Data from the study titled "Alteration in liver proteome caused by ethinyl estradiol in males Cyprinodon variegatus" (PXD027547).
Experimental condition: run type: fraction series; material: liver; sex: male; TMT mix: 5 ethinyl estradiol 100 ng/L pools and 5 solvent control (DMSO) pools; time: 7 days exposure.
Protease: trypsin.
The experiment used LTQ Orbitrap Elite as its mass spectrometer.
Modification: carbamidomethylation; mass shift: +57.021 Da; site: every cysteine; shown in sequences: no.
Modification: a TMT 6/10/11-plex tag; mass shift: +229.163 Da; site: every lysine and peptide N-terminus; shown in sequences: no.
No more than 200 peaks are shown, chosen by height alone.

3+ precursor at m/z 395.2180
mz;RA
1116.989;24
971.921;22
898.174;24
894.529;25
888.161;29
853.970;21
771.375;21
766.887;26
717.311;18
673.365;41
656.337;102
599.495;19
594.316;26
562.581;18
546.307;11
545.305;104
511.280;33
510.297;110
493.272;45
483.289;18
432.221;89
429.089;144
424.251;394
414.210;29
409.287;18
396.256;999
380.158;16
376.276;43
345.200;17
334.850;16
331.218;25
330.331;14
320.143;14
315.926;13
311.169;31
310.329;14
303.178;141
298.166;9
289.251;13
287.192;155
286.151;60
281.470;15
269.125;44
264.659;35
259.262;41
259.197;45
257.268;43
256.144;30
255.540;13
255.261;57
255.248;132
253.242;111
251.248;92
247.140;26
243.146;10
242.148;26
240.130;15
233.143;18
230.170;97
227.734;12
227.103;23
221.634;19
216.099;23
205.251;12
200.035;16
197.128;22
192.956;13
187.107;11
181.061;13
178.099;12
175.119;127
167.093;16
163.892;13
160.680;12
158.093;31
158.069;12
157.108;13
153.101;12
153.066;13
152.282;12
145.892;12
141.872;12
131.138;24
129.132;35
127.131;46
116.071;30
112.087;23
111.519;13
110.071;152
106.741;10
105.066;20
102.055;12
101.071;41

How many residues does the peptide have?
8 amino acid residues.

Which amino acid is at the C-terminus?
R, arginine.

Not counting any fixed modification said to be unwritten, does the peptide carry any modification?
None to report.

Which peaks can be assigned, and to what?
y1	175.119
y2	303.178
y3	432.221
y4	545.305
y5	673.365
b1	287.192
b2	424.251
b3	511.280
b3^2	256.144
y1-H2O	157.108
y1-NH3	158.093
y2-NH3	286.151
y3-H2O	414.210
y5-NH3	656.337
b3-H2O	493.272
b3-H2O^2	247.140
b4-H2O^2	311.169
a1	259.197
a3	483.289
SQ internal	216.099
QL internal	242.148
imm. Q	101.071
imm. E	102.055
imm. H	110.071
imm. R-NH3	112.087
intact tag	230.170
tag reporter	127.131
tag reporter	129.132
tag reporter	131.138
y4 iso1	546.307

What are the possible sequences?
GHSQLEQR
Match confidence: 0.99

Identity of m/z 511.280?
At m/z 511.280: b3, corresponding to the first 3 residues (GHS), charge 1+.

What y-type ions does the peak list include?
y1, y2, y3, y4 and y5.

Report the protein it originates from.
Exonuclease 3'-5' domain containing 3 (A0A3Q2GHT5), residues 191 to 198.